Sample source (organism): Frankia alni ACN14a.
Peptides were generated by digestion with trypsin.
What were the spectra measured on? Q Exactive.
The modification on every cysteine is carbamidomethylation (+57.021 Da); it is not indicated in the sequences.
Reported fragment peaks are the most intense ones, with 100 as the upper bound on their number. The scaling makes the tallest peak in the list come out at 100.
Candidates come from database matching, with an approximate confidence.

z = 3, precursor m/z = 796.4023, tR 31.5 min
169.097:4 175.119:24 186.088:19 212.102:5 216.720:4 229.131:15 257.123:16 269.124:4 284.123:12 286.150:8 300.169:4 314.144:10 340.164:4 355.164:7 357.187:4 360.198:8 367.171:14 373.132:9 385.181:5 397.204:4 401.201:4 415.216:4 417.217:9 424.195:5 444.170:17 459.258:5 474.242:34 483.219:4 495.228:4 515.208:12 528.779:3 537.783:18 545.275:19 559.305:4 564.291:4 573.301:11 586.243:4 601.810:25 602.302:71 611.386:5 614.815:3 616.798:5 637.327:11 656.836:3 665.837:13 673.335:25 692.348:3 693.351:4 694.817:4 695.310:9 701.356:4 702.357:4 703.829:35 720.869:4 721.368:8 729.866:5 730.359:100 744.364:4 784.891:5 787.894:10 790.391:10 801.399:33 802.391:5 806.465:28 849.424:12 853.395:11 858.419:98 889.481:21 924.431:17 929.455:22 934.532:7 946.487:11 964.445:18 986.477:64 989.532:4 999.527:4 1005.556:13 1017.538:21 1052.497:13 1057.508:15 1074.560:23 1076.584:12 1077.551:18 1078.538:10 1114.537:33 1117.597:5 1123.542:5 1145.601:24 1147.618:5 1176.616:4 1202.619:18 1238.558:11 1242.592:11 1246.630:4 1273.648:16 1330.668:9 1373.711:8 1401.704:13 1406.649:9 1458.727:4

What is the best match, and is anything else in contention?
LVRIEYDGAGAGAGAGAGAGAGAGGGGAR
ID confidence: 99%
Competing matches: n/a

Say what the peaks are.
* 175.119 = y1
* 360.198 = y4
* 417.217 = y5
* 474.242 = y6
* 545.275 = y7
* 602.302 = y8
* 673.335 = y9
* 730.359 = y10
* 801.399 = y11
* 401.201 = y11^2
* 858.419 = y12
* 929.455 = y13
* 986.477 = y14
* 1057.508 = y15
* 1114.537 = y16
* 1242.592 = y18
* 611.386 = b5
* 889.481 = b7
* 946.487 = b8
* 1017.538 = b9
* 1074.560 = b10
* 537.783 = b10^2
* 1145.601 = b11
* 573.301 = b11^2
* 1202.619 = b12
* 601.810 = b12^2
* 1273.648 = b13
* 637.327 = b13^2
* 1330.668 = b14
* 665.837 = b14^2
* 1401.704 = b15
* 701.356 = b15^2
* 1458.727 = b16
* 729.866 = b16^2
* 229.131 = y2-NH3
* 286.150 = y3-NH3
* 999.527 = b9-H2O
* 528.779 = b10-H2O^2
* 564.291 = b11-H2O^2
* 656.836 = b14-H2O^2
* 692.348 = b15-H2O^2
* 720.869 = b16-H2O^2
* 721.368 = b16-NH3^2
* 784.891 = b18-H2O^2
* 849.424 = b20-NH3^2
* 1117.597 = a11
* 1373.711 = a15
* 790.391 = parent-H2O^3
* 186.088 = internal GAG
* 257.123 = internal GAGA
Further peaks fit a co-eluting peptide: SVPADAQACGNTFVR, charge 2, m/z 796.88; its peaks: y7 853.395, y8 924.431, y9 1052.497, y11 1238.558, y13 1406.649